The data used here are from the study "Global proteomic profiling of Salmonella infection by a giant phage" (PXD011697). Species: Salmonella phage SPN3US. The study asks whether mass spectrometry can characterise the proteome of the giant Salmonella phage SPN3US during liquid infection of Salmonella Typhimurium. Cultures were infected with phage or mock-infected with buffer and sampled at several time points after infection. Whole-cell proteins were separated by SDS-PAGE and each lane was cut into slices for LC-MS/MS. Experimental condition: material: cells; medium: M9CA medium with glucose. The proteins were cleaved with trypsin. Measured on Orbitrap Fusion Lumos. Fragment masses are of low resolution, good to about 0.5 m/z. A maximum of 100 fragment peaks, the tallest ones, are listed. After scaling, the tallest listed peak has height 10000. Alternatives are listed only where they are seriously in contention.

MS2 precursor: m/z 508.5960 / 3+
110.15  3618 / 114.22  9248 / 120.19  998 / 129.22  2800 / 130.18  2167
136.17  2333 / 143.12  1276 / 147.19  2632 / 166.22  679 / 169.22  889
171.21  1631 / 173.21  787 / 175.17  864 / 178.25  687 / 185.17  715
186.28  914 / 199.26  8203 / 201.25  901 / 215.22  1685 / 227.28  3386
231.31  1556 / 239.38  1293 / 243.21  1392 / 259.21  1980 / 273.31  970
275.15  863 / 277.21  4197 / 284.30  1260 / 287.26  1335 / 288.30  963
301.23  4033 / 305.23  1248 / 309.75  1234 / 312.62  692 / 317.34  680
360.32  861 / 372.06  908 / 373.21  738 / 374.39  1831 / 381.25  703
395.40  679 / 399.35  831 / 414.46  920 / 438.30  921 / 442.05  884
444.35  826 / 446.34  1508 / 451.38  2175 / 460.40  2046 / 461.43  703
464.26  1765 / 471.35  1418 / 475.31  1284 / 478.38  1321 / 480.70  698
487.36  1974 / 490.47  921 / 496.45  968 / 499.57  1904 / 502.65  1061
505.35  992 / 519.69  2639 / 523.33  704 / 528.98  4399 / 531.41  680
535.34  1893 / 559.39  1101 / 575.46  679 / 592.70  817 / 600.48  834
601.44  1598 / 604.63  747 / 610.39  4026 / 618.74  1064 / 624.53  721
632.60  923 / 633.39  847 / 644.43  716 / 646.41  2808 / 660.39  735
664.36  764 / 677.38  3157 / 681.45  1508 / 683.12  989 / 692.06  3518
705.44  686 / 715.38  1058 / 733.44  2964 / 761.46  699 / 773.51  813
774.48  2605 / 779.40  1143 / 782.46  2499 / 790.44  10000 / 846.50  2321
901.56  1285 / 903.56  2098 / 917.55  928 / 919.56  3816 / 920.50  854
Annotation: imm(H) = 110.15; a1+ = 114.22; imm(Y) = 136.17; y1+ = 147.19; a2+ = 277.21; b7+++ = 301.23; b2+ = 305.23; y6++ = 312.62; y3+ = 317.34; y4+ = 374.39; y9++ = 460.40; y5+ = 487.36; y10++ = 528.98; b10++ = 604.63; y11++ = 610.39; y6+ = 624.53; y7+ = 681.45; y12++ = 692.06; y8+ = 782.46; y9+ = 919.56; y9+ isotope = 920.50
Possible identities: {"[+42.0106]-VYYHHTGHIGGIK": "75%"}
Measured neutral mass: 1522.766 Da